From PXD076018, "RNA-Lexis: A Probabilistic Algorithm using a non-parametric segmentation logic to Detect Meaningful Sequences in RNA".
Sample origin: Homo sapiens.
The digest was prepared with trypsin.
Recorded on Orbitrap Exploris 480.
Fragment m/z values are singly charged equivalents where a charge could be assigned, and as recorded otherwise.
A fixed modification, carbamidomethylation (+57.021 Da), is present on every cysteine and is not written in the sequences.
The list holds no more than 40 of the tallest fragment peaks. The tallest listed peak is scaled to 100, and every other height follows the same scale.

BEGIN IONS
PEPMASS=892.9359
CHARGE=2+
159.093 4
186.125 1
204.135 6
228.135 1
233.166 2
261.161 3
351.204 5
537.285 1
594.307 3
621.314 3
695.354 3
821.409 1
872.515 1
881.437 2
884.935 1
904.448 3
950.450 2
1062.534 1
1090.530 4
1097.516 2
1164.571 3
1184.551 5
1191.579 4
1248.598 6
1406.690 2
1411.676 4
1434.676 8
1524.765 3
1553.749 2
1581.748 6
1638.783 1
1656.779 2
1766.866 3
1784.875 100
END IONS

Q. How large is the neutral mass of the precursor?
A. 1783.857 Da = 2 × (m/z − 1.00728).

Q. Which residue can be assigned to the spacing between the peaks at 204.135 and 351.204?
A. With a residue mass of 147.068, phenylalanine (F) matches the gap of 147.069.

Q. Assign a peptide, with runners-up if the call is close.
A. [Gln->pyro-Glu]-QPQQRPWWTGWFGK
Confidence: confident, 99%
Close rivals: none

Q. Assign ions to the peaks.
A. 204.14: y2, 351.20: y3, 537.29: y4, 594.31: y5, 695.35: y6, 881.44: y7, 1164.57: y9, 621.31: b5, 904.45: b7, 1090.53: b8, 1191.58: b9, 1248.60: b10, 1434.68: b11, 1581.75: b12, 1638.78: b13, 186.13: y2-H2O, 1062.53: a8, 1406.69: a11, 1553.75: a12, 1784.88: parent, 159.09: imm. W

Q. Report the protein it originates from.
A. Isoform 2 of Splicing factor 1 (SF1, Q15637-2), residues 623 to 636 (other genes whose proteins hold it: 1).

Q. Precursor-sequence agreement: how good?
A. Against the calculated m/z of 892.9364, the error is -0.6 ppm.

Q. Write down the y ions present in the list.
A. y2, y3, y4, y5, y6, y7 and y9.

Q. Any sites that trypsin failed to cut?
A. No site was missed.